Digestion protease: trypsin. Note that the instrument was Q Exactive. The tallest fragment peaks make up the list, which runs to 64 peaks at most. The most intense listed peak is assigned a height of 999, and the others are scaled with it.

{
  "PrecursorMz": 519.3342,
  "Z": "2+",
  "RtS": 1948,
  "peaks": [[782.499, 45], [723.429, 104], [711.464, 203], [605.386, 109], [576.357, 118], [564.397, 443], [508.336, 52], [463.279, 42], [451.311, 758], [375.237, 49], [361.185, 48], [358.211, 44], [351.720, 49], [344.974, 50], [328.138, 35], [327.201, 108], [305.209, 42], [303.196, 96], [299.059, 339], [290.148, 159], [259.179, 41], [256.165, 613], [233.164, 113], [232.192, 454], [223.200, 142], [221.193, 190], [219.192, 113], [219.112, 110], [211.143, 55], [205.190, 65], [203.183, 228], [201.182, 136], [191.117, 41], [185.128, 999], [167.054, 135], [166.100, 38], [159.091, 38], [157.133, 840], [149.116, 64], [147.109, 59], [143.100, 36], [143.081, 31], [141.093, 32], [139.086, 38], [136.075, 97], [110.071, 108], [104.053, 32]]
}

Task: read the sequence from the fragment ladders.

Taking the precursor at m/z 519.3342 with its charge of 2+, we get a neutral mass of 1036.654 Da.

y series, read from the C-terminus, beginning at water plus a proton (19.018):
y1 451.311: +432.293 = K(+304.21)
y2 564.397: +113.086 = L/I
y3 711.464: +147.067 = F
y4 782.499: +71.035 = A
End of the y ladder to MH+: 255.16 = a gap that could be R + V

With a proton (1.007) as the starting point, the b ladder from the N-terminus reads:
b2 185.128: +184.121 = a gap that could be A + L/I
b3 256.165: +71.037 = A
b4 327.201: +71.036 = A
Delta (MH+ - H2O - last b): 692.45 = an unread stretch

That gives [gap 184.121]AAFLK[iTRAQ8plex]; these steps do not settle the rest. Leu and Ile weigh the same, so both are written L.

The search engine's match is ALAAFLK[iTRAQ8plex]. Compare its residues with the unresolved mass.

- AL: calculated 184.121, observed 184.121
Calculated mass 1036.659 Da; observed 1036.654 Da.

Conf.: 0.98
Interpreted peaks: 451.311 -> y1 +K[iTRAQ8plex], 564.397 -> y2 +L, 711.464 -> y3 +F, 782.499 -> y4 +A, 185.128 -> b2 +AL, 256.165 -> b3 +A, 327.201 -> b4 +A, 157.133 -> a2, 143.081 -> internal AA, 191.117 -> internal AF-CO, 219.112 -> internal AF, 290.148 -> internal AAF, 305.209 -> cleaved tag